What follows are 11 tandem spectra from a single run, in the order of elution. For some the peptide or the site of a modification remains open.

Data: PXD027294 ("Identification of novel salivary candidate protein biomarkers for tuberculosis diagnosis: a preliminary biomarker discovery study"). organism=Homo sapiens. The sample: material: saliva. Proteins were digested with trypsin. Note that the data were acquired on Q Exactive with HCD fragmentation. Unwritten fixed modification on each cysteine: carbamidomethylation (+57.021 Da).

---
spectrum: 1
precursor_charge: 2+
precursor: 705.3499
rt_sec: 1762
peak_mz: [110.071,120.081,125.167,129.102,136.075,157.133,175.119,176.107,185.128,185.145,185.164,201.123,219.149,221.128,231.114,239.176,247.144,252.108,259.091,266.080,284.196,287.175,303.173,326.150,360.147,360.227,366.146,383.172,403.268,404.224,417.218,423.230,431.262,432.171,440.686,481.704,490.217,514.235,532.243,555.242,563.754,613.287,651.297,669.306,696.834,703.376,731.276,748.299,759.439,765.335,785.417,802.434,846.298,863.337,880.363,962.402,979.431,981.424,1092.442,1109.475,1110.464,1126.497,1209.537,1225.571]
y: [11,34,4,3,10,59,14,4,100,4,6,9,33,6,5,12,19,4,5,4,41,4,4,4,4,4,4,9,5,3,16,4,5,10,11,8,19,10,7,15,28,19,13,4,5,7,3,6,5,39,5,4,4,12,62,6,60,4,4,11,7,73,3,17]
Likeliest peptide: unassigned

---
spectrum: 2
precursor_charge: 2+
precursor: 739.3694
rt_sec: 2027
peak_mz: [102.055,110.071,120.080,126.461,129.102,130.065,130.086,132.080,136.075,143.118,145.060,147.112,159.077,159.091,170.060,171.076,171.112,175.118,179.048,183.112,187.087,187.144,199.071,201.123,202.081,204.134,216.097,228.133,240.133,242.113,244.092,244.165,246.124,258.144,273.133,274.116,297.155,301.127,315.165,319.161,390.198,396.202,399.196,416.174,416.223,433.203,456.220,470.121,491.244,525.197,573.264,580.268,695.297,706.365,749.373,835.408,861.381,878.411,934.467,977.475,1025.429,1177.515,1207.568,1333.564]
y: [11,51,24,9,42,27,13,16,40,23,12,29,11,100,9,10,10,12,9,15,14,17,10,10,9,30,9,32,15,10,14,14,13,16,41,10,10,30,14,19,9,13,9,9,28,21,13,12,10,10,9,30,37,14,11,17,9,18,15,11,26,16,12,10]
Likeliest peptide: INSWVESK[Carbamyl]TNEK - good, 85%
Share of listed intensity explained: 28%
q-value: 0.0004
Peak labels: 159.091 = Imm-W, 129.102 = y(1)-18, 228.133 = b(2), 147.112 = y(1), 878.411 = y(7), 258.144 = y(2)-18, 315.165 = b(3), 130.086 = y(1)-17, 102.055 = Imm-E, 977.475 = y(8), 749.373 = y(6), 491.244 = y(4), 297.155 = b(3)-18, 861.381 = y(7)-17, 390.198 = y(3)

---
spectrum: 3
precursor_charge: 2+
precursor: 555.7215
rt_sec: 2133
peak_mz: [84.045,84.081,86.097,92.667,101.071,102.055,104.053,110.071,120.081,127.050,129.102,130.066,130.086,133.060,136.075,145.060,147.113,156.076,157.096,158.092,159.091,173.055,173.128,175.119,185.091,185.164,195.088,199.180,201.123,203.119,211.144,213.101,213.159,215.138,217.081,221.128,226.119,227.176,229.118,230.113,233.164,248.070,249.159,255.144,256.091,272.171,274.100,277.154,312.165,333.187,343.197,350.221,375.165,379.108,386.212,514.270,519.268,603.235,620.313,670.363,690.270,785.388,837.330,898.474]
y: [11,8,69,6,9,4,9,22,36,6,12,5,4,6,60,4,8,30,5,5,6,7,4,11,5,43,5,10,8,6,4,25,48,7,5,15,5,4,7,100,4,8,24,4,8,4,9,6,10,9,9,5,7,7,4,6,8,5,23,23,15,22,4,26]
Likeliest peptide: GDTFSCMVGH - firm, 99%
Share of listed intensity explained: 22%
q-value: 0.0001
Peak labels: 120.081 = Imm-F, 156.076 = y(1), 213.101 = y(2), 110.071 = Imm-H, 690.270 = y(6), 312.165 = y(3), 104.053 = Imm-M, 274.100 = b(3), 256.091 = b(3)-18, 379.108 = int SCM, 173.055 = b(2), 603.235 = y(5), 195.088 = y(2)-18, 837.330 = y(7), 145.060 = a(2)

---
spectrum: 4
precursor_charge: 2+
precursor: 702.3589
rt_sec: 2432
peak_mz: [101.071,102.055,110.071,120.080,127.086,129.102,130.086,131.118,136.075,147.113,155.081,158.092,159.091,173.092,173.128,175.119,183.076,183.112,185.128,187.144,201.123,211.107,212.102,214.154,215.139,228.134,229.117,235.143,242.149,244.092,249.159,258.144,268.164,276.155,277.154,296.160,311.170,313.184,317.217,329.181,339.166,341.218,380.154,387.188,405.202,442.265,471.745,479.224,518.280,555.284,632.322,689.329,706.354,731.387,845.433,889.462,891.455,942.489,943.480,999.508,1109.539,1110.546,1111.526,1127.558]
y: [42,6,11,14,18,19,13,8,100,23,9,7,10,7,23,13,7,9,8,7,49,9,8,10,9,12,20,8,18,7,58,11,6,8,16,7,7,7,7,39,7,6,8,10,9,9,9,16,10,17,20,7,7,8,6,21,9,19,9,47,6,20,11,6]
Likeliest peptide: YLQGPNVNLEEK - firm, 99%
Share of listed intensity explained: 59%
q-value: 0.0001
Peak labels: 136.075 = Imm-Y, 249.159 = a(2), 999.508 = b(9), 101.071 = Imm-Q, 147.113 = y(1), 632.322 = y(5), 1110.546 = b(10)-18, 129.102 = y(1)-18, 942.489 = y(8), 127.086 = int GP-28, 242.149 = int LQ, 555.284 = y(10)-18^2, 277.154 = b(2), 130.086 = y(1)-17, 228.134 = int NL, 258.144 = y(2)-18, 1111.526 = b(10)-17, 214.154 = int LQ-28, 518.280 = y(4), 387.188 = y(3)-18, 405.202 = y(3), 471.745 = y(8)^2, 155.081 = int GP, 212.102 = int PN, 731.387 = y(6), 276.155 = y(2), 311.170 = int PNV, 102.055 = Imm-E, 845.433 = y(7), 1127.558 = y(10), 1109.539 = y(10)-18

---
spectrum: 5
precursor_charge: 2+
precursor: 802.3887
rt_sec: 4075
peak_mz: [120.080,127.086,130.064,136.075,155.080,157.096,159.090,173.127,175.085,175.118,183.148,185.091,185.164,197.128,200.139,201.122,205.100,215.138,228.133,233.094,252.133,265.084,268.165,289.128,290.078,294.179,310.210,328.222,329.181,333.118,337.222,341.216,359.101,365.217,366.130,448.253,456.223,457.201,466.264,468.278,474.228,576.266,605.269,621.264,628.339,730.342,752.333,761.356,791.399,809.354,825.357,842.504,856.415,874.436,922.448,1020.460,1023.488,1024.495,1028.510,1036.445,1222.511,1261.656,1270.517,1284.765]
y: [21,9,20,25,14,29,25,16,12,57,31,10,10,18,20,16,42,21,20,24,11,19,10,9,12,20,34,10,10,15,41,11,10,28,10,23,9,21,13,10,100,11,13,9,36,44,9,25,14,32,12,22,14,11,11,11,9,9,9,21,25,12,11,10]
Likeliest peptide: LTLVCESAPGPITMD - good, 90%
Share of listed intensity explained: 16%
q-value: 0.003
Peak labels: 730.342 = y(7), 310.210 = b(3)-18, 215.138 = b(2), 265.084 = y(2), 197.128 = b(2)-18, 856.415 = b(8)-18, 874.436 = b(8), 576.266 = y(5), 366.130 = y(3), 328.222 = b(3), 1028.510 = b(10)

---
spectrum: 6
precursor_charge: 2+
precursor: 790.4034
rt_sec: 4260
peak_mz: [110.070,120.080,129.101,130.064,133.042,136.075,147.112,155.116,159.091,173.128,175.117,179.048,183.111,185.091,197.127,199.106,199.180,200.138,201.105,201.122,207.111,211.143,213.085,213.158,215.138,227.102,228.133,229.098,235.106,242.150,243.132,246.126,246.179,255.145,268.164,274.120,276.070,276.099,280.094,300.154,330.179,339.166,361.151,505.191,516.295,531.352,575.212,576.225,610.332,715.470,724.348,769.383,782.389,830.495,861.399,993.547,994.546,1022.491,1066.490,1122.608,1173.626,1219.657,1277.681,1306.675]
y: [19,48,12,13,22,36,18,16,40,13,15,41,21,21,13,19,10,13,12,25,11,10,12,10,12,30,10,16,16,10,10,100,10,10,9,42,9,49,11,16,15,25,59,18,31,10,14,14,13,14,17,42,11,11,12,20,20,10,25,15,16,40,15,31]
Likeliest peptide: CLSPEYDALTALVK - firm, 99%
Share of listed intensity explained: 39%
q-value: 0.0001
Peak labels: 246.126 = a(2), 361.151 = b(3), 274.120 = b(2), 1219.657 = y(11), 136.075 = Imm-Y, 1306.675 = y(12), 133.042 = a(1), 993.547 = y(9), 994.546 = y(9)+i, 147.112 = y(1), 505.191 = int PEYD, 300.154 = int DAL, 1122.608 = y(10), 576.225 = int PEYDA, 715.470 = y(7), 610.332 = y(11)^2, 129.101 = y(1)-18, 830.495 = y(8), 531.352 = y(5), 246.179 = y(2)

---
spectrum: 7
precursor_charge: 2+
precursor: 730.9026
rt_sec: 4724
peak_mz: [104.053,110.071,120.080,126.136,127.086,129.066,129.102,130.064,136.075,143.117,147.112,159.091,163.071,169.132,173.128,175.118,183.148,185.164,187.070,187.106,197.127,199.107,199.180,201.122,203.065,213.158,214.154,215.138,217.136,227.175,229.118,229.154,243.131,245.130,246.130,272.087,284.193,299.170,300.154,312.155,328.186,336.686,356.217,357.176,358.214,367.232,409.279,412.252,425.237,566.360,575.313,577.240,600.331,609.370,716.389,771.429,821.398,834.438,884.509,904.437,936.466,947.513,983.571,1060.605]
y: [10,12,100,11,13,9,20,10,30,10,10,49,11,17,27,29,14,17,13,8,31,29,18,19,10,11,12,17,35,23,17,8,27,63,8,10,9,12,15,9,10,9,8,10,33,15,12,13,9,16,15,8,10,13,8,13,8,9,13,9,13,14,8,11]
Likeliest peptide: QIGLYPVLVIDSSG - fair, 75%
Peak labels: 136.075 = Imm-Y, 575.313 = b(5), 412.252 = b(4), 771.429 = b(7), 884.509 = b(8), 214.154 = a(2), 299.170 = b(3), 163.071 = y(2), 983.571 = b(9)

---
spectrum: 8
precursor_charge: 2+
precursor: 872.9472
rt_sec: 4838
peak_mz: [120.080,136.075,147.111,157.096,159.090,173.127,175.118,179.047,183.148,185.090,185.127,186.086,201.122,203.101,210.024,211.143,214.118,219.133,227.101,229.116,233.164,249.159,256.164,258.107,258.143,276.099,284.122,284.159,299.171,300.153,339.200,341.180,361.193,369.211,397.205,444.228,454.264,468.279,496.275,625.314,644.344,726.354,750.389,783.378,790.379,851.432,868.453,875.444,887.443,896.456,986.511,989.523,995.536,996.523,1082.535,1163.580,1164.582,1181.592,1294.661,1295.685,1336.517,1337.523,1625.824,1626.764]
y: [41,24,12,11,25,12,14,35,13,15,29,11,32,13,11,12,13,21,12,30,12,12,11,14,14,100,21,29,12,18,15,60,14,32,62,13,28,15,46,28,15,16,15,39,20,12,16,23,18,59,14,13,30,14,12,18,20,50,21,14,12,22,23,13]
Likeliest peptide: VIHDNFGIVEGLMTTV - good, 90%
Share of listed intensity explained: 25%
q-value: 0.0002
Peak labels: 896.456 = b(8), 1181.592 = b(11), 120.080 = Imm-F, 783.378 = b(7), 201.122 = y(2)-18, 995.536 = b(9), 1294.661 = b(12), 219.133 = y(2), 1164.582 = b(11)-17, 300.153 = int EGL, 1163.580 = b(11)-18, 726.354 = b(6)

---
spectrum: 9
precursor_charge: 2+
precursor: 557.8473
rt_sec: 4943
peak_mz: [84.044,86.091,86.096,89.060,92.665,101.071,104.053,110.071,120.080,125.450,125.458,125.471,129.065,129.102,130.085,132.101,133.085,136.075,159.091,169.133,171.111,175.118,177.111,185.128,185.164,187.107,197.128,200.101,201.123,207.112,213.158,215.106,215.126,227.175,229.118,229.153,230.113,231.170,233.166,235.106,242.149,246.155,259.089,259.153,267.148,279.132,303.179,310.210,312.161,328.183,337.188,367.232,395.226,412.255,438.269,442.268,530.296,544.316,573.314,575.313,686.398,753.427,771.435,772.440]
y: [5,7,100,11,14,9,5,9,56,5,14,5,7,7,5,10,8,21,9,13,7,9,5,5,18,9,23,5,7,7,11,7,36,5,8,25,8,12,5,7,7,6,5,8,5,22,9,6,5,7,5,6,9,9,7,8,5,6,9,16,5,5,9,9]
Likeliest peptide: QIGLYPVLVI - fair, 80%
Peak labels: 86.096 = Imm-L/I, 136.075 = Imm-Y, 575.313 = b(5), 231.170 = y(2), 213.158 = y(2)-18, 132.101 = y(1), 101.071 = a(1), 395.226 = b(4)-17, 412.255 = b(4), 772.440 = b(7)+i, 771.435 = b(7), 242.149 = b(2), 310.210 = int PVL, 753.427 = b(7)-18, 84.044 = Imm-Q-17

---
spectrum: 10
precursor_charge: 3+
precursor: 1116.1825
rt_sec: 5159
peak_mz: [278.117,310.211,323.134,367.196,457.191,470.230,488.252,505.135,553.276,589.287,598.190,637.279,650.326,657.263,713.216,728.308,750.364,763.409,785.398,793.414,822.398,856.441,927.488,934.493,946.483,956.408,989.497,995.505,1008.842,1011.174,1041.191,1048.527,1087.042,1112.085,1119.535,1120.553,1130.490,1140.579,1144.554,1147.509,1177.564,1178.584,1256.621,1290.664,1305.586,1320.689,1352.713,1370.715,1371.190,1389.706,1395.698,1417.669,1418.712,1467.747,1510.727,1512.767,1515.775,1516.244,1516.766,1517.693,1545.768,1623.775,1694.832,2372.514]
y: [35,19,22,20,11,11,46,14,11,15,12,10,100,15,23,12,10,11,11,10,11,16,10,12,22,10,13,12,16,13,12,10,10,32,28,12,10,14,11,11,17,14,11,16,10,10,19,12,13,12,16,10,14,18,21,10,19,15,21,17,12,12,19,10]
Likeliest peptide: QPN[Ammonia-loss]CDDPETEEAALVAIDYINQNLPWGYK - speculative, 25%; alternatively Q[Ammonia-loss]PNCDDPETEEAALVAIDYINQNLPWGYK - speculative, 10%
Peak labels under the best match: 650.326 = y(5), 713.216 = b(6), 323.134 = b(3), 1510.727 = y(12), 367.196 = y(3), 1694.832 = y(14), 1395.698 = y(11), 598.190 = b(5), 553.276 = y(4), 457.191 = int PETE, 763.409 = y(6), 470.230 = int INQN

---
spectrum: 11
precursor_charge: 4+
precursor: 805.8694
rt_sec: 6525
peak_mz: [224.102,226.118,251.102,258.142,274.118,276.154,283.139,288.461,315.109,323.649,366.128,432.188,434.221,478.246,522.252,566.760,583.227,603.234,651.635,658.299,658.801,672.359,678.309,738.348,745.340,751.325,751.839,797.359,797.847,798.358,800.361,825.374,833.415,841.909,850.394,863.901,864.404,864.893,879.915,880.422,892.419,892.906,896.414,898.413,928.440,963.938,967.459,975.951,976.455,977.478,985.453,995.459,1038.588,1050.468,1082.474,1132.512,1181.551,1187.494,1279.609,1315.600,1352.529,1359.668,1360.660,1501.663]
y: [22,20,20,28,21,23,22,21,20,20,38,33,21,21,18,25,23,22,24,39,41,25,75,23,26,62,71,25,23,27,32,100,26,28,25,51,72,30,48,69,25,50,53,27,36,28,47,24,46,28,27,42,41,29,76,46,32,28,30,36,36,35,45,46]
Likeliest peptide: DGWHSWPIAHQ[Deamidated]WPQGPSAVDAAFSWEEK - tentative, 40%; alternatively DGWHSWPIAHQWPQGPSAVDAAFSWEEK as its M+1 isotope - speculative, 25%; alternatively DGWHSWPIAHQWPQ[Deamidated]GPSAVDAAFSWEEK - speculative, 15%
Peak labels under the best match: 825.374 = y(6), 1082.474 = y(9), 678.309 = y(5), 864.404 = b(14)^2, 751.839 = b(12)^2, 896.414 = y(7), 892.906 = b(15)^2, 967.459 = y(8), 976.455 = b(17)-18^2+i, 658.801 = b(11)^2, 1315.600 = b(24)^2, 800.361 = b(13)^2, 1181.551 = y(10), 1050.468 = b(9), 258.142 = y(2)-18, 975.951 = b(17)-18^2, 583.227 = b(5), 276.154 = y(2), 738.348 = y(14)-18^2, 283.139 = int PQG